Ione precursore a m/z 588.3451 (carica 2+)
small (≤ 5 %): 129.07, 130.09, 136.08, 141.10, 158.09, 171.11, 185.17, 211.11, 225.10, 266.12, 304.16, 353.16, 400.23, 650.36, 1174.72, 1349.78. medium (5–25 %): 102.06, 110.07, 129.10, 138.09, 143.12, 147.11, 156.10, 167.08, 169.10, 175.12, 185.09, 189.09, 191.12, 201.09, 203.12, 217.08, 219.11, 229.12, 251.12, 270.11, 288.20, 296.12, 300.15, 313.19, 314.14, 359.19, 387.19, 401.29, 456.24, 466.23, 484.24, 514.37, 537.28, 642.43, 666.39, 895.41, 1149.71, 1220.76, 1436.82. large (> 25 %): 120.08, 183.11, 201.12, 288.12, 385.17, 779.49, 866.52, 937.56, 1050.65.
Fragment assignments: 120.08: imm F, 219.11: b2, 129.10: y1-18, 191.12: a2, 147.11: y1, 130.09: y1-17
Best candidate: FAAANIAASVIK
Reliability: toss-up
Other candidates: nothing close
Measured neutral mass: 1174.676 Da
Likely interfering peptide: EVPSEAVIASHQLLLR/3 at m/z 588.00, with 175.12: y1, 229.12: b2, 288.20: y2, 401.29: y3, 514.37: y4, 642.43: y5, 779.49: y6, 866.52: y7, 937.56: y8, 1050.65: y9, 1149.71: y10, 1349.78: y12, 1436.82: y13

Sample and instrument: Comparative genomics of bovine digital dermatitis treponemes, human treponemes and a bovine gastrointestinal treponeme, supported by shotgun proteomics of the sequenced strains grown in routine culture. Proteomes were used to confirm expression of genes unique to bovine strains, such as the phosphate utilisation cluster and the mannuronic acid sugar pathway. The sample: material: cell pellet. Enzyme: trypsin. MS used: Q Exactive.